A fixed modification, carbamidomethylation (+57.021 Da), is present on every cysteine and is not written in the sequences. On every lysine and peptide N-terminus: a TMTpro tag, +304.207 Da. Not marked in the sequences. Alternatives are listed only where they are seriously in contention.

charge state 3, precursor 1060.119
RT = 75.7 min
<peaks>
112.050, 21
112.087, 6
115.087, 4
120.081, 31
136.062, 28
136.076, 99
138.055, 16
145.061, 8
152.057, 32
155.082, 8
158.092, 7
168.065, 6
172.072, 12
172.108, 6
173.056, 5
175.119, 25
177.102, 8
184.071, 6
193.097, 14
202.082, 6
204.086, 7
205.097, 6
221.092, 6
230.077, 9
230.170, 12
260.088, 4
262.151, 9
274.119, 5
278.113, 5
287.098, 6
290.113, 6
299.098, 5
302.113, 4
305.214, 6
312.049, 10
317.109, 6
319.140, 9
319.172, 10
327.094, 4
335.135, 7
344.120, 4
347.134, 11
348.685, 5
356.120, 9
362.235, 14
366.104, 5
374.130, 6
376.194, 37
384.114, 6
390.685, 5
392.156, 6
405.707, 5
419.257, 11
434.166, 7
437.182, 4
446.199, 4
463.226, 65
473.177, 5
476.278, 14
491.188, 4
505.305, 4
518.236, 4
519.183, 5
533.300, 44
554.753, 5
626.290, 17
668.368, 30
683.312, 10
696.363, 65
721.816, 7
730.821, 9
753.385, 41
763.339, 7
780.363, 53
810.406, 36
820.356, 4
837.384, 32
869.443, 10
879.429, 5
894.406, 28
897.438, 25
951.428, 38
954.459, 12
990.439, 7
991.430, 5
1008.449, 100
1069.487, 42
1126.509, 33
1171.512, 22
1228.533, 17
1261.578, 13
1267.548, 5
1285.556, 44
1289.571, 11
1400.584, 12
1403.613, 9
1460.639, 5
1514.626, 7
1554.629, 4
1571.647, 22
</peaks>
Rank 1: GGGGYGGSGDGYNGFGNDGGYGGGGPGYSGGSR 99%
Formula: C127[13C]7H185N39[15N]2O50
Intensity explained: 84%
Backbone bonds with an ion: 32 of 32
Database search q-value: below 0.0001
Source protein: Heterogeneous nuclear ribonucleoprotein A1 (HNRNPA1, P09651)
Measured neutral mass: 3177.335 Da
Fragment assignments:
112.087 → imm(R-NH3)
120.081 → imm(F)
136.076 → imm(Y)
145.061 → internal-GS
155.082 → internal-GP
158.092 → y1-NH3
172.072 → internal-NG
173.056 → internal-GD
175.119 → y1
177.102 → internal-GF-CO
184.071 → internal-GGS-H2O
193.097 → internal-GY-CO
202.082 → internal-GGS
205.097 → internal-GF
221.092 → internal-GY
230.077 → internal-ND
260.088 → internal-SGD
262.151 → y2
278.113 → internal-YN
287.098 → internal-GND
305.214 → cleaved tag
317.109 → internal-GSGD
319.140 → internal-NGF
319.172 → y3
335.135 → internal-GYN
344.120 → internal-GNDG
362.235 → b1
376.194 → y4
390.685 → y8^2
392.156 → internal-GYNG
419.257 → b2
434.166 → internal-FGND
446.199 → y5-NH3
463.226 → y5
476.278 → b3
505.305 → a4
533.300 → b4
626.290 → y6
668.368 → a5
683.312 → y7
696.363 → b5
753.385 → b6
763.339 → y8-NH3
780.363 → y8
810.406 → b7
820.356 → y9-NH3
837.384 → y9
869.443 → a8
879.429 → b8-H2O
894.406 → y10
897.438 → b8
951.428 → y11
954.459 → b9
990.439 → y12-H2O
991.430 → y12-NH3
1008.449 → y12
1069.487 → b10
1126.509 → b11
1171.512 → y13
1228.533 → y14
1261.578 → a12
1267.548 → y15-H2O
1285.556 → y15
1289.571 → b12
1400.584 → y16
1403.613 → b13
1460.639 → b14
1514.626 → y17
1554.629 → y18-NH3
1571.647 → y18

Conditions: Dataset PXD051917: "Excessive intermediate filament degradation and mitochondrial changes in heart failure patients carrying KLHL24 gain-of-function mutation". Organism(s): Homo sapiens. Digested with trypsin. Instrument: Orbitrap Exploris 480; fragmentation: HCD.